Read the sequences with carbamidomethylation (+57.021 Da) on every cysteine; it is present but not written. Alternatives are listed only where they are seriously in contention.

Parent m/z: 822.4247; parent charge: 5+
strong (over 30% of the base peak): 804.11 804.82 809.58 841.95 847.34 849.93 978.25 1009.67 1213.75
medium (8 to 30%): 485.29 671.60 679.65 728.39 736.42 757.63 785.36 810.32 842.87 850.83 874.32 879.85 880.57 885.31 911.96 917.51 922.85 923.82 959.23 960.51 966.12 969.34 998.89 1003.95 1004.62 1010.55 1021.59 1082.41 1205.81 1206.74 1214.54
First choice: HLEGMSDQAIM[Oxidation]ELNLPTGIPIVYELDQNLKPTKPMR
ID confidence: 65%
Other possibilities: HLEGM[Oxidation]SDQAIMELNLPTGIPIVYELDQNLKPTKPMR (15%); HLEGMSDQAIMELNLPTGIPIVYELDQNLKPTKPM[Oxidation]R (10%)
Measured neutral mass: 4107.087 Da
Fragment matches (best match): 485.29 b9^2+, 736.42 b13^2+, 804.11 y21^3+, 841.95 y22^3+, 849.93 b15^2+, 969.34 b9, 1009.67 y26^3+, 1021.59 y17^2+, 1082.41 b10, 1205.81 y21^2+

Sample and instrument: Cleavage enzyme: trypsin. Precursor fragmentation: CID. Expect fragment mass errors of up to 0.5 m/z.